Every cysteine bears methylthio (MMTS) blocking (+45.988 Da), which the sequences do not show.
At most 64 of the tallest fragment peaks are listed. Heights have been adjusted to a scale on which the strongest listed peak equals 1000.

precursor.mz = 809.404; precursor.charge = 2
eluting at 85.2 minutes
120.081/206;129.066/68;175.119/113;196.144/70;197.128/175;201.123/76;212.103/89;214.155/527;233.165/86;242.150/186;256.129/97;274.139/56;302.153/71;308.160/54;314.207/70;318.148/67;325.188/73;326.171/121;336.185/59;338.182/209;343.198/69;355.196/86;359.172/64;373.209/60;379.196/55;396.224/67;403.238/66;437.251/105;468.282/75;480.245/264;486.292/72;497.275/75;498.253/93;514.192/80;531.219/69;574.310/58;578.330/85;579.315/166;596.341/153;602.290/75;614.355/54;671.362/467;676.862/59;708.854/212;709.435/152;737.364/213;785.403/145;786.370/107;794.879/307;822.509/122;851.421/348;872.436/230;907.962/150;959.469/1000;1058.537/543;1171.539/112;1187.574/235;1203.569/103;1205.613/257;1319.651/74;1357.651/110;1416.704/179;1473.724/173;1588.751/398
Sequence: FISVGYVDDTQFAR (70%)
Measured neutral mass: 1616.793 Da
Fragment matches: 175.119 (y1), 737.364 (y6), 1171.539 (y10), 1357.651 (y12), 233.165 (a2), 120.081 (immonium F)

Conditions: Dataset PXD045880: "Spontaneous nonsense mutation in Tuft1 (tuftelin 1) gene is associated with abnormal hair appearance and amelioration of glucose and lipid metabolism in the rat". The sample was prepared from Rattus norvegicus. Sample conditions: strain: BXH6 recombinant inbred; material: liver; genotype: Tuft1 nonsense mutant. Digestion enzyme: trypsin. These are HCD spectra acquired on Orbitrap Exploris 480.